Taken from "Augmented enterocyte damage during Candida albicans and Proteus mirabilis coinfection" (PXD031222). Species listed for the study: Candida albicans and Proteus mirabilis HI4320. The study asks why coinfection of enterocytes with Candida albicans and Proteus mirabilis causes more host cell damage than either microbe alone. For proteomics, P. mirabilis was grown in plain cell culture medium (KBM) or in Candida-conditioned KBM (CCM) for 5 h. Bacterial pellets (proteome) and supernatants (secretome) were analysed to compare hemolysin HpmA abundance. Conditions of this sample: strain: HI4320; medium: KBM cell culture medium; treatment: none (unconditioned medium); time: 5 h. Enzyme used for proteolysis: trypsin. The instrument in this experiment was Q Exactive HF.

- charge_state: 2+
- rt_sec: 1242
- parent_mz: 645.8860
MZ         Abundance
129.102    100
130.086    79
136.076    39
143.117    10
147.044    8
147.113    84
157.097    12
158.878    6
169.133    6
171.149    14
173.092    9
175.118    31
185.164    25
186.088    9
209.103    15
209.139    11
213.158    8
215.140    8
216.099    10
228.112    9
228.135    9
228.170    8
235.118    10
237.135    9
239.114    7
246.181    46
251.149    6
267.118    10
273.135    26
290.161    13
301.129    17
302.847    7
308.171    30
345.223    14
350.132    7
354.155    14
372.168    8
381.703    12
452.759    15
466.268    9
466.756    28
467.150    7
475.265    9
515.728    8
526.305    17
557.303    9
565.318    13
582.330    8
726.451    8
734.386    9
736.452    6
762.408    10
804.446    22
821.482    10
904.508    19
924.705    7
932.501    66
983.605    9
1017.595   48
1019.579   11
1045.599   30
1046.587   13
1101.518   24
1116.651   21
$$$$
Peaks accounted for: y1+ +K (147.11) | y2+ +V (246.18) | y7+ (726.45) | y9+ +TR (983.61) | b3+ +GLH (308.17) | b5+ +TR (565.32) | b8+ +PAA (804.45) | b9+ +Q (932.50) | b9++ (466.76) | y1-H2O+ (129.10) | y1-NH3+ (130.09) | y2-H2O+ (228.17) | b3-H2O+ (290.16) | a2+ (143.12) | a9+ (904.51)
Possible identities:
  GLHTRPAAQLVK (almost certain, 99%)
Mods: none; Elemental formula: C57H99N19O15; Explained intensity: 45%; Cleavages seen: 6 of 11; Measured neutral mass: 1289.757 Da; Specificity: one end was not made by the enzyme; Order not fixed by the main ion series: G1-H3, T4-R5, P6-A8